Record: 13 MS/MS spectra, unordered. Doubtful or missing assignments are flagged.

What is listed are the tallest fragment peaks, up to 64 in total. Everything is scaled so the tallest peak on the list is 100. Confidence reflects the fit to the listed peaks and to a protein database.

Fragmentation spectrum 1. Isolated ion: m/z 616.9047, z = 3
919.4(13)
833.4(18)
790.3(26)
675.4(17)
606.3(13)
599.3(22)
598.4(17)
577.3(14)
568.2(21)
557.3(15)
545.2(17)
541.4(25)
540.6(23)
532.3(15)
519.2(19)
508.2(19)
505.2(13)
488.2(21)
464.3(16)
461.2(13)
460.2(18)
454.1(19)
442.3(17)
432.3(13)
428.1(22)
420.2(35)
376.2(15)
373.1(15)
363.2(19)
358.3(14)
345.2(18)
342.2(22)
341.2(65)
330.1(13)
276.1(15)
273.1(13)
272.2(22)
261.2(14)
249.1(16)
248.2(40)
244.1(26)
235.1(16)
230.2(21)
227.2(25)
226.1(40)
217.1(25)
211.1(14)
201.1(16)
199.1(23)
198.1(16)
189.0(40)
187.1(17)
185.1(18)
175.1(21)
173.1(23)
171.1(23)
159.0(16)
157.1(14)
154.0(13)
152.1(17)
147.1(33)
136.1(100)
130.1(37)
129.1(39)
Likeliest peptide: SEPQDFQEDS[Phospho]WGDTK, probability 99%
Elemental formula: C75H106N19O34P
Calculated monoisotopic mass: 1847.6887 Da
Error: +1.9 ppm
Bonds covered: 8 of 14
Ions assigned:
129.1: y1-H2O
147.1: y1
159.0: Imm-W
189.0: a2
199.1: b2-H2O
217.1: b2
230.2: y2-H2O
248.2: y2
345.2: y3-H2O
363.2: y3
420.2: y4
442.3: b4
557.3: b5
606.3: y5
675.4: y6-H3PO4
790.3: y7-H3PO4
919.4: y8-H3PO4

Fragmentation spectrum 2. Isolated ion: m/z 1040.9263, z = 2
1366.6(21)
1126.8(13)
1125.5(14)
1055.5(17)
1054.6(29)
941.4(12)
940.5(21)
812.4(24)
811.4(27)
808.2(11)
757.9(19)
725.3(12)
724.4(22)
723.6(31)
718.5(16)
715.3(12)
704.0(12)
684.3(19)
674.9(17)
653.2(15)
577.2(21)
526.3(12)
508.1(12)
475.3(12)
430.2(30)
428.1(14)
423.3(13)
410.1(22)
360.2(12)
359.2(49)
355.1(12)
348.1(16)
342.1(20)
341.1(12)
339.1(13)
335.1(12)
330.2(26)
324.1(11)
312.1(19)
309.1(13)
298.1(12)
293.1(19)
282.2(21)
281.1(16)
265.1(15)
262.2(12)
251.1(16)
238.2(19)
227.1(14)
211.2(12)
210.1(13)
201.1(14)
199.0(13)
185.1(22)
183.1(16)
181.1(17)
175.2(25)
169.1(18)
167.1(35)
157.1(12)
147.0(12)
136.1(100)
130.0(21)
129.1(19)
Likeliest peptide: TT[Phospho]PAPS[Phospho]PGSANESFFAPSR, probability 95%
Elemental formula: C84H127N23O35P2
Calculated monoisotopic mass: 2079.8340 Da
Error: +1.9 ppm
Bonds covered: 11 of 18
Ions assigned:
157.1: y1-H2O
175.2: y1
185.1: b2-H3PO4
262.2: y2
265.1: b2-H2O
282.2: b3-H3PO4
359.2: y3
360.2: y3 M+1
423.3: a4
430.2: y4
577.2: y5
715.3: b6
724.4: y6
725.3: y6 M+1
811.4: y7
940.5: y8
941.4: y8 M+1
1054.6: y9
1055.5: y9 M+1
1125.5: y10
1366.6: y13

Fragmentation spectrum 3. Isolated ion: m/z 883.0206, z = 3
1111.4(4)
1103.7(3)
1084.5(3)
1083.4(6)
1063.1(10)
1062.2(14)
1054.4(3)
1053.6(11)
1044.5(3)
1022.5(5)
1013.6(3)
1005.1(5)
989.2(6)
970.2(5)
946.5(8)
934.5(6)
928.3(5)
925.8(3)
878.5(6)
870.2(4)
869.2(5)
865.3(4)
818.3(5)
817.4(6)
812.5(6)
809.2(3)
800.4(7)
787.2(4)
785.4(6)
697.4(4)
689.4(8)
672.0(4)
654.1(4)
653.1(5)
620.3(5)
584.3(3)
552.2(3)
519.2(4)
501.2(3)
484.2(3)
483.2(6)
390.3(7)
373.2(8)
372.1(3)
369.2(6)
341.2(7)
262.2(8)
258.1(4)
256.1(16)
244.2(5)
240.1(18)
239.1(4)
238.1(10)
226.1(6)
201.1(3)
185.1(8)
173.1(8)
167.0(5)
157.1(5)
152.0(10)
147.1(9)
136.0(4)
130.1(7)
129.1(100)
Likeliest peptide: AEKPSALNS[Phospho]EEETHEQS[Phospho]TEQDK, probability 65%; alternatively AEKPSALNSEEET[Phospho]HEQS[Phospho]TEQDK, probability 20%
Ions assigned (first sequence):
129.1: y1-H2O
147.1: y1
173.1: a2
201.1: b2
244.2: y2-H2O
262.2: y2
373.2: y3-NH3
390.3: y3
519.2: y4
584.3: b6
620.3: y5
689.4: y6-H3PO4
697.4: b7
787.2: y6
817.4: y7-H3PO4
946.5: y8-H3PO4
1044.5: y8
1083.4: y9-H3PO4
1084.5: y9-H3PO4 M+1

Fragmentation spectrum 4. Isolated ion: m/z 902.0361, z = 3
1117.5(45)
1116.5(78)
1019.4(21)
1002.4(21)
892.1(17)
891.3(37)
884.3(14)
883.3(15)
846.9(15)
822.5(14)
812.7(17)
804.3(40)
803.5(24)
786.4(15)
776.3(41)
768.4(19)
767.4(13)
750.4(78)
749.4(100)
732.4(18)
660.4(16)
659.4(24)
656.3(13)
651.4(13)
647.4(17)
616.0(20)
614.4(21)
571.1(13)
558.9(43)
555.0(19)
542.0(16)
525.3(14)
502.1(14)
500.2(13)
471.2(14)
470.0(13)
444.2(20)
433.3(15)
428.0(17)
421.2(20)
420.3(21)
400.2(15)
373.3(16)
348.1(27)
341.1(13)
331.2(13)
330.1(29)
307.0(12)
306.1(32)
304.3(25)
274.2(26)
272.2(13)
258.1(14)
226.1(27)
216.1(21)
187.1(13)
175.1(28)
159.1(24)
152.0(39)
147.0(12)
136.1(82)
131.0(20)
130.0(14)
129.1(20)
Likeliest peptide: unidentified

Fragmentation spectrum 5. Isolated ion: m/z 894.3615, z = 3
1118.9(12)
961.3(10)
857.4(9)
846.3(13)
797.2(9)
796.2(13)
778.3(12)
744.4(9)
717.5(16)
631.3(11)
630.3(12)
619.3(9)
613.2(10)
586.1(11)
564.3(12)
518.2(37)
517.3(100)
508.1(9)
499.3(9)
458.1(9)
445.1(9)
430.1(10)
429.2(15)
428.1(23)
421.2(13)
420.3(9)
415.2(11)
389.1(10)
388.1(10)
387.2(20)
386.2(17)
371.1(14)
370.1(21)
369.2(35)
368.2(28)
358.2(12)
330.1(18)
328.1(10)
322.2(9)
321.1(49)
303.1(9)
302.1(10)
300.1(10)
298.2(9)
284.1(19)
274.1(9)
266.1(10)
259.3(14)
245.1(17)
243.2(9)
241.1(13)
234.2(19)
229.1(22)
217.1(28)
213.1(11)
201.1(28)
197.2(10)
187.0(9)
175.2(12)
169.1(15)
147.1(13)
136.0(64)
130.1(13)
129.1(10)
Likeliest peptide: unassigned

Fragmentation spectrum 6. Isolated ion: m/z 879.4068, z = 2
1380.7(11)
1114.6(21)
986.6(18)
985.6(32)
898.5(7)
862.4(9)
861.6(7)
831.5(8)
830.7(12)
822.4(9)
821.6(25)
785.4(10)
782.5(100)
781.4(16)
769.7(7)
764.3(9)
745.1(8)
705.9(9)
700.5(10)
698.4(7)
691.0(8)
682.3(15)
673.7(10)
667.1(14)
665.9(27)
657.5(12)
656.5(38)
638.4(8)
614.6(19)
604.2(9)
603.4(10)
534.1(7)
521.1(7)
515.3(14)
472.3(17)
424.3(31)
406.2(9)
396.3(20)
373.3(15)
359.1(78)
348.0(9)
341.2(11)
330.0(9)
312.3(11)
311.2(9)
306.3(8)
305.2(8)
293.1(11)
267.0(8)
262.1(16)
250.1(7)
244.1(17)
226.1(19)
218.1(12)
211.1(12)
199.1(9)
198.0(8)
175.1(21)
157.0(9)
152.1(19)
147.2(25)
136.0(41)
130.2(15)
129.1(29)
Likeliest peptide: SSSSS[Phospho]QESLNRPLSAK, probability 55%; alternatively SSSS[Phospho]SQESLNRPLSAK, probability 30%; alternatively SSS[Phospho]SSQESLNRPLSAK, probability 10%
Ions assigned (first sequence):
129.1: y1-H2O
147.2: y1
157.0: b2-H2O
175.1: b2
218.1: y2
244.1: b3-H2O
262.1: b3
305.2: y3
515.3: y5
656.5: y12-H3PO4++
785.4: y7
830.7: p-H3PO4++
898.5: y8
985.6: y9
986.6: y9 M+1
1114.6: y10

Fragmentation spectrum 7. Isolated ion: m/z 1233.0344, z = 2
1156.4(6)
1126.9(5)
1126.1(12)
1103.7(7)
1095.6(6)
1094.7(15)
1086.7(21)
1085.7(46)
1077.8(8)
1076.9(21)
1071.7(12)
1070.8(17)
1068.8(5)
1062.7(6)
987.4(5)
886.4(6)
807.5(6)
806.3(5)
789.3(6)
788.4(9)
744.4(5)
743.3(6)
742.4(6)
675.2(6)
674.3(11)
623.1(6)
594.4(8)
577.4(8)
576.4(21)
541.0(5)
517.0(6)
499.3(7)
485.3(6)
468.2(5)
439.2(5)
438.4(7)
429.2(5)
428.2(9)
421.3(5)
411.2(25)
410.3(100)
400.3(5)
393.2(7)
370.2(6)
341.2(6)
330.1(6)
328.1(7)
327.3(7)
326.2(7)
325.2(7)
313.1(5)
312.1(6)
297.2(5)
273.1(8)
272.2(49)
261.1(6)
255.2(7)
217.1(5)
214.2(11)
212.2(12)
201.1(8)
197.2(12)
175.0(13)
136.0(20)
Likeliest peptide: unassigned

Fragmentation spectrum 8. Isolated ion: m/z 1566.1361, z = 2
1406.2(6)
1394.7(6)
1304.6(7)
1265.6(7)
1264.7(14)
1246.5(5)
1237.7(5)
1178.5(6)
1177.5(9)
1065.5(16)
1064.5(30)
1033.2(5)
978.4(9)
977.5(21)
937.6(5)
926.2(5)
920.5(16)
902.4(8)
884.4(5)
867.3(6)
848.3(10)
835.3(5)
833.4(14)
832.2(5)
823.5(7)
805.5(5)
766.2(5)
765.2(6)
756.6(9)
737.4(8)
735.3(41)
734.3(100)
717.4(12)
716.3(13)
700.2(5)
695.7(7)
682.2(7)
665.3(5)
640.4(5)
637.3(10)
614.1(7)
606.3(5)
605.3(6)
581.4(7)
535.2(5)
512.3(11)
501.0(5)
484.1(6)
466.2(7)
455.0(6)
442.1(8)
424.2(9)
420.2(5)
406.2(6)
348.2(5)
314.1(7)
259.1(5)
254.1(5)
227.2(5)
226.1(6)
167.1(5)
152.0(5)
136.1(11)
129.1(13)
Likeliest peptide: unidentified

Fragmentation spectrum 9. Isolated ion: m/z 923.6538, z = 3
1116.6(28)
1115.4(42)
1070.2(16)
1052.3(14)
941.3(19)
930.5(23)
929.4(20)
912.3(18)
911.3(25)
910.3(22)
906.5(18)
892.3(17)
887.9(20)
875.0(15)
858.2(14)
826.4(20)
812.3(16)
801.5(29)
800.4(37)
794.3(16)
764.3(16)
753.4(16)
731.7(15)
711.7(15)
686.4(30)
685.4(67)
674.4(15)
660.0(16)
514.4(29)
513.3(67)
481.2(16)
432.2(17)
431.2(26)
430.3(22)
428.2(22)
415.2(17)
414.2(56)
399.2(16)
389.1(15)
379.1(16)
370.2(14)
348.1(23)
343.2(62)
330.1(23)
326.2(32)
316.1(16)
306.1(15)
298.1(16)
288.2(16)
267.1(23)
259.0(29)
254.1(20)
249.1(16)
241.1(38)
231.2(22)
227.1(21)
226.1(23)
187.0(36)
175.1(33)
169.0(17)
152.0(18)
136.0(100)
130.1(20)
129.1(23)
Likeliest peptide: no reliable match

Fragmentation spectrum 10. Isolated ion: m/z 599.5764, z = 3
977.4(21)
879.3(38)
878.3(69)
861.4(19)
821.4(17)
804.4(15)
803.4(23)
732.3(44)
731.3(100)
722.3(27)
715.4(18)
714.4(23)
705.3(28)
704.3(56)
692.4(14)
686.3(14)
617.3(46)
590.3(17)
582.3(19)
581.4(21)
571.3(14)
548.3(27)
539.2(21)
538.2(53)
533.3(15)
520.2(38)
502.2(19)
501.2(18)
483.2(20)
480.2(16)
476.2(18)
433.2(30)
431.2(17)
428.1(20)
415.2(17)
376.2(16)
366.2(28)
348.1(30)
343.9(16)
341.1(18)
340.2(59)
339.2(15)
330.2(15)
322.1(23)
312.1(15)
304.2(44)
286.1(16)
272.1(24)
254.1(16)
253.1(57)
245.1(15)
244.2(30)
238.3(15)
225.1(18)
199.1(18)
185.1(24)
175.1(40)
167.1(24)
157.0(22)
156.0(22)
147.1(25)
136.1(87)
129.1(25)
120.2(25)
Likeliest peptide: DHSPTPSVFNS[Phospho]DEER, probability 99%
Elemental formula: C71H106N21O32P
Calculated monoisotopic mass: 1795.7050 Da
Error: +1.3 ppm
Bonds covered: 8 of 14
Ions assigned:
120.2: Imm-F
175.1: y1
225.1: a2
253.1: b2
286.1: y2-H2O
304.2: y2
312.1: a3
322.1: b3-H2O
340.2: b3
415.2: y3-H2O or y6++
433.2: y3
520.2: b5-H2O
538.2: b5 or y8++
548.3: y4
581.4: y10-H3PO4++
617.3: y5-H3PO4 or b6-H2O
704.3: b7-H2O
705.3: b7-H2O M+1
722.3: b7
731.3: y6-H3PO4
732.3: y6-H3PO4 M+1
821.4: b8
977.4: y8-H3PO4

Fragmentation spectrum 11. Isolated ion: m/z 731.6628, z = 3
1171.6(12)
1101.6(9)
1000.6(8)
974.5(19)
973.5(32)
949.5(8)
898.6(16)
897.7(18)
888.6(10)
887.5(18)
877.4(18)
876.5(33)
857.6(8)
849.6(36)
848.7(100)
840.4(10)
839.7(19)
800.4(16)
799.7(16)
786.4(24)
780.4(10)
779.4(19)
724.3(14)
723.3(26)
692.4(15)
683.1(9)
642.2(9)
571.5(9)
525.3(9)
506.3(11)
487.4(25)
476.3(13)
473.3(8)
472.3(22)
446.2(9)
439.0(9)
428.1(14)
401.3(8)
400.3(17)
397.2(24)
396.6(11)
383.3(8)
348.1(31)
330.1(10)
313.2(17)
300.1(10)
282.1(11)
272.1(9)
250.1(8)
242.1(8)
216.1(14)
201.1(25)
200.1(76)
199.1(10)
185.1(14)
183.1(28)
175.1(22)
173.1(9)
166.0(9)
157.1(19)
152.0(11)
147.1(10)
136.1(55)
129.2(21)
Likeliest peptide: AQLSPPSDQES[Phospho]PPSSETSIR, probability 90%; alternatively AQLSPPS[Phospho]DQESPPSSETSIR, probability 5%
Elemental formula: C87H142N25O39P
Calculated monoisotopic mass: 2191.9634 Da
Error: +1.4 ppm
Bonds covered: 10 of 19
Ions assigned (first sequence):
175.1: y1
200.1: b2
313.2: b3
383.3: b4-NH3
400.3: b4
439.0: y8++
476.3: y4
487.4: y9++
692.4: y6
779.4: y7
780.4: y7 M+1
800.4: y14++
848.7: y15++ or y16-H3PO4++
876.5: y8
877.4: y8 M+1
897.7: y16++
973.5: y9
974.5: y9 M+1
1171.6: y11-H3PO4

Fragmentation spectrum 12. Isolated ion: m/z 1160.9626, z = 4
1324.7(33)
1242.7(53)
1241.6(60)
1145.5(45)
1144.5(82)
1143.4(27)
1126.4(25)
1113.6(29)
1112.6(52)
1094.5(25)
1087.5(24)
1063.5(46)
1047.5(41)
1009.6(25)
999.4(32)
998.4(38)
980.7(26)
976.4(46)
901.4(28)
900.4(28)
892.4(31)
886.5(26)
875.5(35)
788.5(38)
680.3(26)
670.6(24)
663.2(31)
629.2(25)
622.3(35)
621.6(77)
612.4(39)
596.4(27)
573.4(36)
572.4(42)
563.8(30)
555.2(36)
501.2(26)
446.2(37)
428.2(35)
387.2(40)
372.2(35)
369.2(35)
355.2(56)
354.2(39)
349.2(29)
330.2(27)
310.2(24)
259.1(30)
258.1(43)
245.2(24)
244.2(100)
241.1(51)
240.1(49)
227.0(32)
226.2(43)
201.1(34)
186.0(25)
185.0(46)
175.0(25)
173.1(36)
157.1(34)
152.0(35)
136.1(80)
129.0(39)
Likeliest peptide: not identified

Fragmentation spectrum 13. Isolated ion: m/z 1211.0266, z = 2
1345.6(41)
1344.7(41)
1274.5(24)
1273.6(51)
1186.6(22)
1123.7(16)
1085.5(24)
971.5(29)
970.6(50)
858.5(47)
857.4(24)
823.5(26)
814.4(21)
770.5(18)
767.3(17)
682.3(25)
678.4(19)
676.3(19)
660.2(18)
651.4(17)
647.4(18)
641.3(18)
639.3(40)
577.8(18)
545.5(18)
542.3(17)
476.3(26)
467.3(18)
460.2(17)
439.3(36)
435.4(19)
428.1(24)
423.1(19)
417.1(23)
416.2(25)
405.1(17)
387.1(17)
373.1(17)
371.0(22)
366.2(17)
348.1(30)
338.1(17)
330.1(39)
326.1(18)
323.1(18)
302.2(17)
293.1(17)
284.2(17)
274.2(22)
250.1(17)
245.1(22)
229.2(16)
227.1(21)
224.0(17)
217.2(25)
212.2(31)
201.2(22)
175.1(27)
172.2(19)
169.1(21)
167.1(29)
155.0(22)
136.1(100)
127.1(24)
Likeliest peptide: DAS[Phospho]PGGPGGPGFASTDISMYTLSR, probability 99%
Elemental formula: C100H154N27O39PS
Calculated monoisotopic mass: 2420.0356 Da
Error: +1.3 ppm
Bonds covered: 11 of 23
Ions assigned:
136.1: Imm-Y
169.1: b2-H2O
175.1: y1
245.1: y2-NH3
326.1: a3
423.1: a4
467.3: b6-H3PO4
476.3: y4
639.3: y5
678.4: b9-H3PO4
770.5: y6
823.5: y15++
857.4: y7
970.6: y8
971.5: y8 M+1
1085.5: y9
1186.6: y10
1273.6: y11
1274.5: y11 M+1
1344.7: y12
1345.6: y12 M+1

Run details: Organism of origin: Mus musculus. Mass spectrometer: Orbitrap Fusion Lumos. Fragment masses are of low resolution, good to about 0.5 m/z.